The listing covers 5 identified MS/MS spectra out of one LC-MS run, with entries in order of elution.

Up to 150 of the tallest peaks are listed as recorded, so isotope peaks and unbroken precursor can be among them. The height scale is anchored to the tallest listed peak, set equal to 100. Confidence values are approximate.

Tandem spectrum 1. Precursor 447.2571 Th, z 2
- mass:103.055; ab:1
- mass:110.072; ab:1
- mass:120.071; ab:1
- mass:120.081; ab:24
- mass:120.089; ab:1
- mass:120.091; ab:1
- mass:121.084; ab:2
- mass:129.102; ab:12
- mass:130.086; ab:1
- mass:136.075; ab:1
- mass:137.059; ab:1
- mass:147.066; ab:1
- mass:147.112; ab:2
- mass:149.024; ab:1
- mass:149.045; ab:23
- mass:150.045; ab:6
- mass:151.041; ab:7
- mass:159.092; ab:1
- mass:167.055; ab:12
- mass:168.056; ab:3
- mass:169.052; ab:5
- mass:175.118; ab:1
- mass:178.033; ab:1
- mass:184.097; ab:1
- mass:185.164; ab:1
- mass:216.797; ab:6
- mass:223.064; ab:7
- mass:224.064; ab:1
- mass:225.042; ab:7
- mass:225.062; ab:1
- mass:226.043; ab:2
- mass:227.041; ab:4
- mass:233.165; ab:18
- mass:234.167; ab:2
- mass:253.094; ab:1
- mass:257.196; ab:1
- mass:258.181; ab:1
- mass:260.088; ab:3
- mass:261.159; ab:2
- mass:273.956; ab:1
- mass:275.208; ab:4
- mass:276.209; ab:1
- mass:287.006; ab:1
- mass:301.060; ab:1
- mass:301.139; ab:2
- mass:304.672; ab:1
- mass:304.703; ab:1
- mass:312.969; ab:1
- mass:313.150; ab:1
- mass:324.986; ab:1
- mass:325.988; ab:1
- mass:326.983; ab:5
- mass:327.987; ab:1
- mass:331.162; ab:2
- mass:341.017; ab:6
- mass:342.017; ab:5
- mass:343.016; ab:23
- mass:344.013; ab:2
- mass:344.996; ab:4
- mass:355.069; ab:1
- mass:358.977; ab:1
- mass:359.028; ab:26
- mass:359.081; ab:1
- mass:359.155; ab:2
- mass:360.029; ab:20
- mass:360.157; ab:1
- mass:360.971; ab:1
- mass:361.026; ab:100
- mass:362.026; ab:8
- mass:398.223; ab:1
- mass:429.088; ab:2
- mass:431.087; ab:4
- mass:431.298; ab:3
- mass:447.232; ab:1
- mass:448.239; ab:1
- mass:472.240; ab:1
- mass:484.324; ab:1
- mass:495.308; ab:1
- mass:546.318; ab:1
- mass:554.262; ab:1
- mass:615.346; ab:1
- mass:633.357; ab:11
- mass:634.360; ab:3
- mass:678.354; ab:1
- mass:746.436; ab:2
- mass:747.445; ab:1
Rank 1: FIVSVSNK
How sure: 95%
Could also be: n/a
Peak labels: 120.081: Imm-F, 121.084: Imm-F+i, 129.102: y1-18, 130.086: y1-17, 147.112: y1, 233.165: a2, 234.167: a2+i, 261.159: b2, 331.162: y3-17, 546.318: b5, 615.346: b6-18, 633.357: b6, 634.360: b6+i, 746.436: y7, 747.445: y7+i

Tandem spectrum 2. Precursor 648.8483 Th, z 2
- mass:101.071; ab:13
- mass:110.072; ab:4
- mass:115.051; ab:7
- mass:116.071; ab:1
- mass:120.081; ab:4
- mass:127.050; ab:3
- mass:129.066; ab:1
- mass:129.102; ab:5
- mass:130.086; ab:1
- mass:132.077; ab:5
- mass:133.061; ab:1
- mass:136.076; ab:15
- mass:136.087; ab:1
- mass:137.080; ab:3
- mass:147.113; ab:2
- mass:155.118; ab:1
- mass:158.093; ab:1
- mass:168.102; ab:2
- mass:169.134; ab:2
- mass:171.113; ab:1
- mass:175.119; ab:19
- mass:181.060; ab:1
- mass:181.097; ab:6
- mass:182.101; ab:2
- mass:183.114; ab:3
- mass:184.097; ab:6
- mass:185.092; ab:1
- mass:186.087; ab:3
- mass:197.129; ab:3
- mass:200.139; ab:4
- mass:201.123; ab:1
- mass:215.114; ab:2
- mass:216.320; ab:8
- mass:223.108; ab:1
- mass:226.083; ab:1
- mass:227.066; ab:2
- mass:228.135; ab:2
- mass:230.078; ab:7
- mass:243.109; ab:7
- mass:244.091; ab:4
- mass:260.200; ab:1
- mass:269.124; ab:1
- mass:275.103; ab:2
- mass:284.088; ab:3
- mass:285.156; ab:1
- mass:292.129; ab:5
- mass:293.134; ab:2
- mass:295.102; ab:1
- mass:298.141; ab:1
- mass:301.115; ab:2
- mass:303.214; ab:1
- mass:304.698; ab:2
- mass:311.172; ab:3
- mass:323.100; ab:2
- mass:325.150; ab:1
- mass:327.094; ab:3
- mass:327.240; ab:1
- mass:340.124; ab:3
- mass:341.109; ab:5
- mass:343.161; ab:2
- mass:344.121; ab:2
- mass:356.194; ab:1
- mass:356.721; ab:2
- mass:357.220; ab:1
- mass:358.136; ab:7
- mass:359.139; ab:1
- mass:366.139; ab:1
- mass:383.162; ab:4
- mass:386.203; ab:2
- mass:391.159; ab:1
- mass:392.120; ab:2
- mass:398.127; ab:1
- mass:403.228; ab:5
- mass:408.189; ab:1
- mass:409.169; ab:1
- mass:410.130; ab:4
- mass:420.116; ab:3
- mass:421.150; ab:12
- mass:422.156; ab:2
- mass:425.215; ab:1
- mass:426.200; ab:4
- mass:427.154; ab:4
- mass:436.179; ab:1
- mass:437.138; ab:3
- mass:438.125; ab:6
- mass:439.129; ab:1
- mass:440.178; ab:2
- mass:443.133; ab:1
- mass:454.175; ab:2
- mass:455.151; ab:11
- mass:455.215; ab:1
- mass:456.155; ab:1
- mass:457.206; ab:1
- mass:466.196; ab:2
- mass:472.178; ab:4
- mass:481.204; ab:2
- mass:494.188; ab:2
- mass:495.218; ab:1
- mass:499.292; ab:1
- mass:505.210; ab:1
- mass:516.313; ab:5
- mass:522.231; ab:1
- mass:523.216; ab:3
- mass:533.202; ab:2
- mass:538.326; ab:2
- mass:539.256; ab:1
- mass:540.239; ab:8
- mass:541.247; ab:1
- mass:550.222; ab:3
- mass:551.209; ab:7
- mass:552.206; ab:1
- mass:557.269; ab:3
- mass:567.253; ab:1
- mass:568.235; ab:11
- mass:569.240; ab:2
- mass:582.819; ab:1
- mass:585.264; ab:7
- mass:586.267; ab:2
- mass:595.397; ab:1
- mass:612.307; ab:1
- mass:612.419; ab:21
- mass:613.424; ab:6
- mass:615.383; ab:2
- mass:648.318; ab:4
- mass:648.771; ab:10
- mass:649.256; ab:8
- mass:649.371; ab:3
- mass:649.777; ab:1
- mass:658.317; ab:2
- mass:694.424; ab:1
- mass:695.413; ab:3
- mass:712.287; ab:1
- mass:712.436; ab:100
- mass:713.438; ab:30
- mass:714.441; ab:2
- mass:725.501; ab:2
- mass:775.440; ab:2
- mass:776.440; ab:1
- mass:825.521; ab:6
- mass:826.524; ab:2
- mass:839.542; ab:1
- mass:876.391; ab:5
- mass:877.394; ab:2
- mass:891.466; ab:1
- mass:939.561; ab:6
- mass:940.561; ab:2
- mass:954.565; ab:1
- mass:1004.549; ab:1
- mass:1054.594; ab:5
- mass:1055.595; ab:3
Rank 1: GGQDNIPVLK[Succinyl]R
How sure: 99%
Could also be: n/a
Peak labels: 101.071: Imm-Q, 115.051: b2, 158.093: y1-17, 169.134: PV-28 internal, 175.119: y1, 186.087: GQ internal, 197.129: PV internal, 200.139: NI-28 internal, 215.114: a3, 226.083: b3-17, 228.135: NI internal, 230.078: DN internal, 243.109: b3, 244.091: QD internal, 301.115: GQD internal, 340.124: b4-18, 341.109: b4-17, 343.161: DNI internal, 356.721: y5(2+), 357.220: y5(2+)+i, 358.136: b4, 359.139: b4+i, 386.203: y2-17, 403.228: y2, 455.151: b5-17, 456.155: b5-17+i, 472.178: b5, 499.292: y3-17, 516.313: y3, 538.326: PVLK[Succinyl] internal, 557.269: a6, 567.253: b6-18, 568.235: b6-17, 569.240: b6-17+i, 582.819: y9-18(2+), 585.264: b6, 586.267: b6+i, 615.383: y4, 695.413: y5-17, 712.436: y5, 713.438: y5+i, 714.441: y5+2i, 825.521: y6, 826.524: y6+i, 939.561: y7, 940.561: y7+i, 1054.594: y8, 1055.595: y8+i

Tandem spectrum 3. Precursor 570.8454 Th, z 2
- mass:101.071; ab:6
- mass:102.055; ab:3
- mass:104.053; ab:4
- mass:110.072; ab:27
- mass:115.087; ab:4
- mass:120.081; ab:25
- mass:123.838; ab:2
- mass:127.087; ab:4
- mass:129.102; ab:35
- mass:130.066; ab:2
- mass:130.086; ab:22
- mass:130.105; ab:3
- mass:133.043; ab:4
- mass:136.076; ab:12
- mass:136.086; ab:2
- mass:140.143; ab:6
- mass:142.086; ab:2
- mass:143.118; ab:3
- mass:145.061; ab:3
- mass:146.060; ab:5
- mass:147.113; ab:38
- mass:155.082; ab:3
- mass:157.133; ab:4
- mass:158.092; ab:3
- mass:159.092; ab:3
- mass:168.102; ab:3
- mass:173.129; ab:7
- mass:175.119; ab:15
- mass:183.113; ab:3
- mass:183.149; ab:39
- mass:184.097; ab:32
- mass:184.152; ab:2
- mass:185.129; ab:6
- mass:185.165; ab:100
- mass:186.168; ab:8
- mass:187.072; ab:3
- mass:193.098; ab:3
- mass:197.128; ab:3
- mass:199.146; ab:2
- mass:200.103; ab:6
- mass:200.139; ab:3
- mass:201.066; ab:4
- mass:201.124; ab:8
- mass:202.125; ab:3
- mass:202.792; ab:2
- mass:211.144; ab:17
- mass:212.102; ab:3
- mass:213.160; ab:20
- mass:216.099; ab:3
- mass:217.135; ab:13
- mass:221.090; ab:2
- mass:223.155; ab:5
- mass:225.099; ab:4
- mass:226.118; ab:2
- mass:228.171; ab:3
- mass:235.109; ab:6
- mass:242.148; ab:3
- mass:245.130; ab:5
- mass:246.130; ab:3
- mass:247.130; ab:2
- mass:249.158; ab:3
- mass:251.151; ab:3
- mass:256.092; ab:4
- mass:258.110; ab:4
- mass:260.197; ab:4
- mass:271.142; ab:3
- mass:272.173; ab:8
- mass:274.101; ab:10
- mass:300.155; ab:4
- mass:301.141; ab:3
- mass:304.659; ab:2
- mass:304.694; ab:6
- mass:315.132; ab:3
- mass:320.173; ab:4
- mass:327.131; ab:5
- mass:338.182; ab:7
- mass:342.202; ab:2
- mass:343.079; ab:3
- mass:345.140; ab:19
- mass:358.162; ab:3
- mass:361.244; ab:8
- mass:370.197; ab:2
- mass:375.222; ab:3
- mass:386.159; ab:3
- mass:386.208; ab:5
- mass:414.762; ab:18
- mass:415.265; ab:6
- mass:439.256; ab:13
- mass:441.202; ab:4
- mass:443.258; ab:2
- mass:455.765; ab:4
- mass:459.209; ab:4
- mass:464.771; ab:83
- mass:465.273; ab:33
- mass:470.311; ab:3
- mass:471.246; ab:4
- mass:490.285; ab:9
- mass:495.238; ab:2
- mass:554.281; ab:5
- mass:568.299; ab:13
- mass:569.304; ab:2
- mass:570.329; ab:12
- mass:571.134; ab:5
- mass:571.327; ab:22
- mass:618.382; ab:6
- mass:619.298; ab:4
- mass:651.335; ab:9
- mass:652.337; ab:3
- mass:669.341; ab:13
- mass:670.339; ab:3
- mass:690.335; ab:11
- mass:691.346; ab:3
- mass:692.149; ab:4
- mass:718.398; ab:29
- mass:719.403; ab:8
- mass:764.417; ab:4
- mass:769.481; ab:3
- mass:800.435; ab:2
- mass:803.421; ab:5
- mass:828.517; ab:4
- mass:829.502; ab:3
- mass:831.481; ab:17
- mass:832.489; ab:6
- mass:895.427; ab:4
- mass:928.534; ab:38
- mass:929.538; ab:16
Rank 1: LVPLK[Succinyl]ETIK
How sure: 99%
Could also be: n/a
Peak labels: 102.055: Imm-E, 129.102: y1-18, 130.086: y1-17, 130.105: y1-18+i, 147.113: y1, 185.165: a2, 186.168: a2+i, 213.160: b2, 260.197: y2, 361.244: y3, 439.256: PLK[Succinyl] internal, 455.765: y7-18(2+), 459.209: K[Succinyl]ET internal, 464.771: y7(2+), 465.273: y7(2+)+i, 471.246: LK[Succinyl]E internal, 490.285: y4, 568.299: PLK[Succinyl]E internal, 569.304: PLK[Succinyl]E internal+i, 669.341: PLK[Succinyl]ET internal, 670.339: PLK[Succinyl]ET internal+i, 718.398: y5, 719.403: y5+i, 831.481: y6, 832.489: y6+i, 928.534: y7, 929.538: y7+i

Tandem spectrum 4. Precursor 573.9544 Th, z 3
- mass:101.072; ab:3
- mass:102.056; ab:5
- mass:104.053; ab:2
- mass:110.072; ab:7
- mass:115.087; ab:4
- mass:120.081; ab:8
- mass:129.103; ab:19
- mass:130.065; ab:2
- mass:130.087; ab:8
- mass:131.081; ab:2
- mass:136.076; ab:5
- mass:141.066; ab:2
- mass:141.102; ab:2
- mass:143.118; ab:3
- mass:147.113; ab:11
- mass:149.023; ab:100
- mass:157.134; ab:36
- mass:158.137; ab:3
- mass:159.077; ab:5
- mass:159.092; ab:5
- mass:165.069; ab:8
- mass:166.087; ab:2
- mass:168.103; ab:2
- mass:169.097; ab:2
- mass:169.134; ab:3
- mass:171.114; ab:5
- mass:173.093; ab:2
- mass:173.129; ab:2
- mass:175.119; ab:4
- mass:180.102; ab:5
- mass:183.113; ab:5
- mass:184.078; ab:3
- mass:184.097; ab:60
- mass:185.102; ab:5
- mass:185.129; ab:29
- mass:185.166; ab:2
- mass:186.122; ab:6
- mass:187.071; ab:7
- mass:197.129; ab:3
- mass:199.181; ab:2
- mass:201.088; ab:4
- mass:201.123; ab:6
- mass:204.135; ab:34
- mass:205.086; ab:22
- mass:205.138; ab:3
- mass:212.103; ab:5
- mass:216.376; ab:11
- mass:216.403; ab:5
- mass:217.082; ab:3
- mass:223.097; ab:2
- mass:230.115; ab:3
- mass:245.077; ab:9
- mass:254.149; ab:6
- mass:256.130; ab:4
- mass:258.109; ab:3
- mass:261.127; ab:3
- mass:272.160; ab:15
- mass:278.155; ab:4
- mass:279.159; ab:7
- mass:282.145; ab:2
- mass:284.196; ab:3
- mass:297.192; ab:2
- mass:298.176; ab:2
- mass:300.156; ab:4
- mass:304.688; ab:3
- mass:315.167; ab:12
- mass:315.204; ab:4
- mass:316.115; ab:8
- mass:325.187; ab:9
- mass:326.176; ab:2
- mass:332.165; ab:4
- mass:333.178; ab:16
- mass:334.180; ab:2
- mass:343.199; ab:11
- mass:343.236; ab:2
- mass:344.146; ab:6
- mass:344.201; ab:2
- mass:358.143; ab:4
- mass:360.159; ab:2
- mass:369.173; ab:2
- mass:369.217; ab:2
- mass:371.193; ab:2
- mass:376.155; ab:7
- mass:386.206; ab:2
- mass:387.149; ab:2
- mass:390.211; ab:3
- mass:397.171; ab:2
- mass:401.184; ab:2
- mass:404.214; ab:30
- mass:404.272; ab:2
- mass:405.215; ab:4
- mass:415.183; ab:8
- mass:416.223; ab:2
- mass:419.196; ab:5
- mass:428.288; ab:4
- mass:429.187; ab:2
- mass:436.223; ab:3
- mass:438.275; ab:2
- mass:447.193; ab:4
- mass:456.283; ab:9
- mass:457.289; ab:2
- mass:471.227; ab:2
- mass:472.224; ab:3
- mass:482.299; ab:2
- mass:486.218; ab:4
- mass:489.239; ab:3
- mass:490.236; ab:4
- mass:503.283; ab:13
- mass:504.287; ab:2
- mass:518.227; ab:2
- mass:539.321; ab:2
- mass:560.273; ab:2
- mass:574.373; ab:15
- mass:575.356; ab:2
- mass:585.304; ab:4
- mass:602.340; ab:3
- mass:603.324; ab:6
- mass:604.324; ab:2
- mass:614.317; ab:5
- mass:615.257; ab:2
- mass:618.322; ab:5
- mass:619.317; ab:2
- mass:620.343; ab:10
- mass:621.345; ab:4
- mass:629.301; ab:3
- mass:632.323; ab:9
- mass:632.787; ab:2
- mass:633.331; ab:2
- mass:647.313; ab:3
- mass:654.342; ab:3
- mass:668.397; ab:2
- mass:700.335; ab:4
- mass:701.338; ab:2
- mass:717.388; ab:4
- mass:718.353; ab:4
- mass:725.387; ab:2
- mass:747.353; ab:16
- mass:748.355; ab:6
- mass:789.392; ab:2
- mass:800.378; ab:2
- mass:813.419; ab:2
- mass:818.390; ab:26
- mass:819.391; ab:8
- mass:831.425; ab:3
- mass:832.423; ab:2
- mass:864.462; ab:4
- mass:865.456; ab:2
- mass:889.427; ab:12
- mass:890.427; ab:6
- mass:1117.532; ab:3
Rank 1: IASAIM[Oxidation]K[Succinyl]AADEVAEGK
How sure: 99%
Could also be: n/a
Peak labels: 102.056: Imm-E, 104.053: Imm-M, 129.103: y1-18, 130.087: y1-17, 147.113: y1, 157.134: a2, 158.137: a2+i, 185.129: b2, 186.122: y2-18, 204.135: y2, 205.138: y2+i, 212.103: ASA-18 internal, 230.115: ASA internal, 254.149: b3-18, 258.109: AAD internal, 272.160: b3, 282.145: EVA-18 internal, 300.156: EVA internal, 315.167: y3-18, 315.204: a4, 316.115: ADE internal, 325.187: b4-18, 332.165: AIM[Oxidation] internal, 333.178: y3, 334.180: y3+i, 343.199: b4, 344.146: DEV internal, 344.201: b4+i, 371.193: K[Succinyl]AA internal, 386.206: y4-18, 387.149: AADE internal, 401.184: y8-17(2+), 404.214: y4, 405.215: y4+i, 415.183: ADEV internal, 416.223: b7(2+), 419.196: SAIM[Oxidation] internal, 428.288: a5, 438.275: b5-18, 447.193: M[Oxidation]K[Succinyl]A internal, 456.283: b5, 457.289: b5+i, 486.218: K[Succinyl]AAD internal, 489.239: IM[Oxidation]K[Succinyl] internal, 503.283: y5, 504.287: y5+i, 518.227: M[Oxidation]K[Succinyl]AA internal, 539.321: b6-64, 560.273: AIM[Oxidation]K[Succinyl] internal, 585.304: b6-18, 603.324: b6, 604.324: b6+i, 614.317: y6-18, 632.323: y6, 632.787: y11(2+), 633.331: y6+i, 747.353: y7, 748.355: y7+i, 800.378: y8-18, 813.419: b7-18, 818.390: y8, 819.391: y8+i, 831.425: b7, 832.423: b7+i, 889.427: y9, 890.427: y9+i, 1117.532: y10

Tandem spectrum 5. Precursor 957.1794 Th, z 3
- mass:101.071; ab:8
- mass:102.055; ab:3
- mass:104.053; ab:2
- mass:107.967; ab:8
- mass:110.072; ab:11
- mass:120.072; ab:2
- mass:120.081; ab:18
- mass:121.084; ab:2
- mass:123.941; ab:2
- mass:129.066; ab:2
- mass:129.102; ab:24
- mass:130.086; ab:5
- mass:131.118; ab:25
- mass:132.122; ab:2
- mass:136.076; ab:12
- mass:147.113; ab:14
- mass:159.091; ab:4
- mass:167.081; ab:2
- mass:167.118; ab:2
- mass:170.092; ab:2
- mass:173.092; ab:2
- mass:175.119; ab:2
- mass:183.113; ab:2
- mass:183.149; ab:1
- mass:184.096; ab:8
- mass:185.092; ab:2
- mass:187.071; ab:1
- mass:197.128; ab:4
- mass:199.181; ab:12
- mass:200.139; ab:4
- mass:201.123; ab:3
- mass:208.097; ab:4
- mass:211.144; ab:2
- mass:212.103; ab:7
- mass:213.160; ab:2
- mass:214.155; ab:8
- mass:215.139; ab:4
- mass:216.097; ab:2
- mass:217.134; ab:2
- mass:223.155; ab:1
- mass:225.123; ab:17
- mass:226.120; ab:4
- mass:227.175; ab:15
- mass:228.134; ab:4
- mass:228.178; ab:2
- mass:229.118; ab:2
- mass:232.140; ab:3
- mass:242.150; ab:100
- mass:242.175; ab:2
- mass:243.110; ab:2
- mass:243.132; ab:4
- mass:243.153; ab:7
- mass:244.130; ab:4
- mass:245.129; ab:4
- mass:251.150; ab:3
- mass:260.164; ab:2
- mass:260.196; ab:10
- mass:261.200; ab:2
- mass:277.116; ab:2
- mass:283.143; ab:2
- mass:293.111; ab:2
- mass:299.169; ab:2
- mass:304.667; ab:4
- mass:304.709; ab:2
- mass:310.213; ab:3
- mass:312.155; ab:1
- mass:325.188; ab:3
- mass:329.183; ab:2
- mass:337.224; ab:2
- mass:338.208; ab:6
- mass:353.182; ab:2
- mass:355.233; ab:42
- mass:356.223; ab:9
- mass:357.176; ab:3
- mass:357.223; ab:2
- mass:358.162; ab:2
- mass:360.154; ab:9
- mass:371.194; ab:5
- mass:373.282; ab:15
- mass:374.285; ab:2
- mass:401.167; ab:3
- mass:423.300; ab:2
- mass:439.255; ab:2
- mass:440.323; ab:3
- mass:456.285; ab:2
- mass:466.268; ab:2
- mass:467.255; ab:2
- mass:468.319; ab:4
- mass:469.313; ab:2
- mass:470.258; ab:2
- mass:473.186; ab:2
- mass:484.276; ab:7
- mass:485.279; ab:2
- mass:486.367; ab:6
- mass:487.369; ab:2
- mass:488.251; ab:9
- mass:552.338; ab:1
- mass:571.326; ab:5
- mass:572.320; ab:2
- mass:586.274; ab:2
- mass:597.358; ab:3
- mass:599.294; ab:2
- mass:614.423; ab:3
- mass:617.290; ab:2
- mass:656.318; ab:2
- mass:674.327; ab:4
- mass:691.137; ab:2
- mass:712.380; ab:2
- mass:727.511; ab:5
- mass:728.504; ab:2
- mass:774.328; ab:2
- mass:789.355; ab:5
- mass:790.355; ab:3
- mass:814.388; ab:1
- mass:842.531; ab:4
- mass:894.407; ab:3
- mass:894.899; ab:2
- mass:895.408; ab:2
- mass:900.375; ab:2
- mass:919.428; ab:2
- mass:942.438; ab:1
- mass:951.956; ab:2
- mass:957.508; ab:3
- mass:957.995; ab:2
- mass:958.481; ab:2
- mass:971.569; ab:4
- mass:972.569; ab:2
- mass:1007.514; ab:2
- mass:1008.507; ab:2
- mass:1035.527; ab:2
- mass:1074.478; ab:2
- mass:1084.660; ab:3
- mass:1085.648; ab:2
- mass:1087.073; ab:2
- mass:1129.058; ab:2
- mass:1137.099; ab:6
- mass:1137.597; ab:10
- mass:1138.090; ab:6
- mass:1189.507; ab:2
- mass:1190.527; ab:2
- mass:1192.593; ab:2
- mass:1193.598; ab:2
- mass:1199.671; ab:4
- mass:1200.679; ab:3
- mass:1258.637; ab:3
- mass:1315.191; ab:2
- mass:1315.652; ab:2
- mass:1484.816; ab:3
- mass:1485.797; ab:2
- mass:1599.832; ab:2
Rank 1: LQLLEPFDKWDGK[Succinyl]DLEDLQILIK
How sure: 95%
Could also be: n/a
Peak labels: 101.071: Imm-Q, 102.055: Imm-E, 120.081: Imm-F, 121.084: Imm-F+i, 129.102: y1-18, 130.086: y1-17, 147.113: y1, 159.091: Imm-W, 199.181: LL-28 internal, 201.123: DL-28 internal, 214.155: a2, 215.139: LE-28 internal, 217.134: PF-28 internal, 225.123: b2-17, 227.175: LL internal, 228.178: LL internal+i, 229.118: DL internal, 242.150: b2, 243.132: LE internal, 244.130: DK internal, 245.129: PF internal, 260.196: y2, 261.200: y2+i, 337.224: b3-18, 338.208: b3-17, 355.233: b3, 357.176: DLQ internal, 358.162: DLE internal, 360.154: PFD internal, 373.282: y3, 374.285: y3+i, 401.167: DGK[Succinyl] internal, 440.323: a4, 468.319: b4, 470.258: DLQI internal, 473.186: DLED internal, 484.276: QLLE internal, 485.279: QLLE internal+i, 486.367: y4, 487.369: y4+i, 488.251: PFDK internal, 586.274: K[Succinyl]DLE internal, 597.358: b5, 614.423: y5, 674.327: PFDKW internal, 727.511: y6, 789.355: PFDKWD internal, 790.355: PFDKWD internal+i, 842.531: y7, 971.569: y8, 972.569: y8+i, 1084.660: y9, 1137.099: y18(2+), 1137.597: y18(2+)+i, 1138.090: y18(2+)+2i, 1192.593: b19(2+), 1199.671: y10, 1200.679: y10+i, 1484.816: y12, 1599.832: y13

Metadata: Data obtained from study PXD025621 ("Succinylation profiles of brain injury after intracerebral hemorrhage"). The sample originates from Mus musculus. Recorded for this sample: strain: C57BL/6; material: brain tissue; treatment: sham (saline injection); time: 3 days after surgery; extract: succinyllysine-enriched peptides. The peptides come from proteins digested with trypsin. The fragmentation method was HCD, and the measurements were made on Q Exactive HF.